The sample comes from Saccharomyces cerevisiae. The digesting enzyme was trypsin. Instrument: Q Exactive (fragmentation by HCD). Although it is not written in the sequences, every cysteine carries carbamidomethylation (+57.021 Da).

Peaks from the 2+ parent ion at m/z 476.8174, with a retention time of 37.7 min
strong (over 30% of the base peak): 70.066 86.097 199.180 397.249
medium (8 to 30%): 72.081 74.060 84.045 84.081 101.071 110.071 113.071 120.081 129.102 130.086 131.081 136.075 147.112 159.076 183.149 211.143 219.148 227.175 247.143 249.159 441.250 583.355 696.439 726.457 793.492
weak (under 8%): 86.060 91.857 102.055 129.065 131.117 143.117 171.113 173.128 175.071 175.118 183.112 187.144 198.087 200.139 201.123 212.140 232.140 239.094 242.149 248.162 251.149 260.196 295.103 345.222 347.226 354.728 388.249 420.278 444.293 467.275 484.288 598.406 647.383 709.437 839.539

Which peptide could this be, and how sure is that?
IIQVRPVK
Chance of being right: 0.90

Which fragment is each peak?
147.112 is y1; 598.406 is y5; 726.457 is y6; 839.539 is y7; 420.278 is y7²⁺; 227.175 is b2; 129.102 is y1-H2O; 130.086 is y1-NH3; 709.437 is y6-NH3; 345.222 is b6-H2O²⁺; 199.180 is a2; 242.149 is internal-IQ; 70.066 is immonium P; 72.081 is immonium V; 84.045 is immonium Q-NH3; 84.081 is immonium K-NH3; 86.097 is immonium L/I; 101.071 is immonium Q

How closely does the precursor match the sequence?
Error in ppm: -2.8 (calculated m/z 476.8187).

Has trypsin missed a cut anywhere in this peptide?
None present.

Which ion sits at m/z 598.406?
m/z 598.406: y5, the last 5 residues (VRPVK), charge 1+.

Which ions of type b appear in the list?
b2.